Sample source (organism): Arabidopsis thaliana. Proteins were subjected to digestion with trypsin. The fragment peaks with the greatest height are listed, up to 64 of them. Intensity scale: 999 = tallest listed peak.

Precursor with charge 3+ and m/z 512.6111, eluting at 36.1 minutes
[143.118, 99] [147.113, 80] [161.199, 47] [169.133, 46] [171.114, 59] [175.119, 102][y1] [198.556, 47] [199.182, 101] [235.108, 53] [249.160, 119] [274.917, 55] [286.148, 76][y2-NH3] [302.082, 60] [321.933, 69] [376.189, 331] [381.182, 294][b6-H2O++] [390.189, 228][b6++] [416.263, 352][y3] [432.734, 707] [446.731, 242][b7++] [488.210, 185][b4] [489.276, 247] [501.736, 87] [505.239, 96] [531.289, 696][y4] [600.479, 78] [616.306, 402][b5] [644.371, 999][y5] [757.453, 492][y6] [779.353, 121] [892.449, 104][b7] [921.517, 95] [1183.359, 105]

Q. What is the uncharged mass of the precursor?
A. 1534.811 Da = 3 × (m/z − 1.00728).

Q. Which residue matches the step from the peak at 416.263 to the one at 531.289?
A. The step is 115.026; aspartate (D) has residue mass 115.027 and matches it.

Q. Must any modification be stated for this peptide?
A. No modification to report.

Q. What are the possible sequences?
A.
- TRDDKYLLDLQR: 99%

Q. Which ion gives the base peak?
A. The peak at m/z 644.371 is the ion y5, which here means the last 5 residues (LDLQR), charge 1+.

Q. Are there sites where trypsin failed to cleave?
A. Count: 2. Location: after R2 and K5.